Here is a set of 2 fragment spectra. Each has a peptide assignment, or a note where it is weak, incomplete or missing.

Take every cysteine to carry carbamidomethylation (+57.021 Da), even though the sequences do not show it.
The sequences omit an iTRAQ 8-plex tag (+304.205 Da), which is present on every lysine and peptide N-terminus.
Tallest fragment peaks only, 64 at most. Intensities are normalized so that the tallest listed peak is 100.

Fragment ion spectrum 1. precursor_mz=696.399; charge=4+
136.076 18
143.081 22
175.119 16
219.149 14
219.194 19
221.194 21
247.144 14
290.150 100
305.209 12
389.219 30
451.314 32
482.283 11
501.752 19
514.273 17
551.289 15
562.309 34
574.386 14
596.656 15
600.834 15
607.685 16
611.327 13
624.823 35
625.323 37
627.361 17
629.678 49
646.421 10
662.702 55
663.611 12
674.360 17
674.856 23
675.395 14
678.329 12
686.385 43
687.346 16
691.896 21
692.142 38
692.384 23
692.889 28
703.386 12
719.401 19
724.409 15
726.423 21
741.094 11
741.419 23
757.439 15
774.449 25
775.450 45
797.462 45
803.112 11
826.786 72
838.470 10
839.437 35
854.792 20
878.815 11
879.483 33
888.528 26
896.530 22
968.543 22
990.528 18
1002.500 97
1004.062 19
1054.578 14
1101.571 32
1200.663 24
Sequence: AGELTADEIEKVVAVIQNPR plus a sodium ion in place of a proton (+21.982 Da), site not determined, very likely, 90%
Peak identities:
175.119  y1
514.273  y4
627.361  y5
726.423  y6
797.462  y7
896.530  y8
607.685  y13^3
968.543  y14^2
1004.062  y15^2
1054.578  y16^2
703.386  y16^3
741.094  y17^3
803.112  y19^3
562.309  b3
675.395  b4
691.896  p-H2O^4
692.142  p-NH3^4

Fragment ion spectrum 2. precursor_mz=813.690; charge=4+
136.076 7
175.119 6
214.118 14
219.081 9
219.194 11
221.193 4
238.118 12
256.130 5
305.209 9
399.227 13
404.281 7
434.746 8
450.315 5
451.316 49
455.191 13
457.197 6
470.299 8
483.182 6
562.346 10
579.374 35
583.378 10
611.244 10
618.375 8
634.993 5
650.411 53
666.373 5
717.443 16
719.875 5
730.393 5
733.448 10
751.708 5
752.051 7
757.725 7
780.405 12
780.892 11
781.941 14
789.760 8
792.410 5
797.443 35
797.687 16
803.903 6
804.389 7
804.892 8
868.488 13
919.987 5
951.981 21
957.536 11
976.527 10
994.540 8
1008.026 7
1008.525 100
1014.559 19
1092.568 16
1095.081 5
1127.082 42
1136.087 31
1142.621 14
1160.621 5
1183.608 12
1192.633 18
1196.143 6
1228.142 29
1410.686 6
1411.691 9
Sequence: VVDVPNSMTILHEM[Dioxidation]LPASLAM[Oxidation]AQK, toss-up, 45% / VVDVPNSM[Dioxidation]TILHEMLPASLAM[Oxidation]AQK, toss-up, 40% / another sequence or form, long shot, 15%
Peak identities (first sequence):
451.316  y1
579.374  y2
650.411  y3
797.443  y4
399.227  y4^2
868.488  y5
434.746  y5^2
404.281  b1
618.375  b3
717.443  b4
951.981  b14^2
1008.525  b15^2
1092.568  b17^2
1136.087  b18^2
1192.633  b19^2
1228.142  b20^2
562.346  y2-NH3
733.448  y4-CH4SO
1127.082  b18-H2O^2
1183.608  b19-H2O^2
797.687  p-CH4SO^4
219.081  internal-SM
238.118  internal-PAS-H2O
256.130  internal-PAS
305.209  whole tag

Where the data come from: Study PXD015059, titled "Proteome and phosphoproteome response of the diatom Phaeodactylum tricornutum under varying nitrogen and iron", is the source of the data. This sample is of Phaeodactylum tricornutum origin. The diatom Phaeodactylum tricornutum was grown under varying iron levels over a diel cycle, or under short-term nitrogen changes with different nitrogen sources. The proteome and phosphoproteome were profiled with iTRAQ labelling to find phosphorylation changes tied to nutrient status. The sample: material: cells. The enzyme used for digestion was trypsin. Data were collected on LTQ Orbitrap Velos.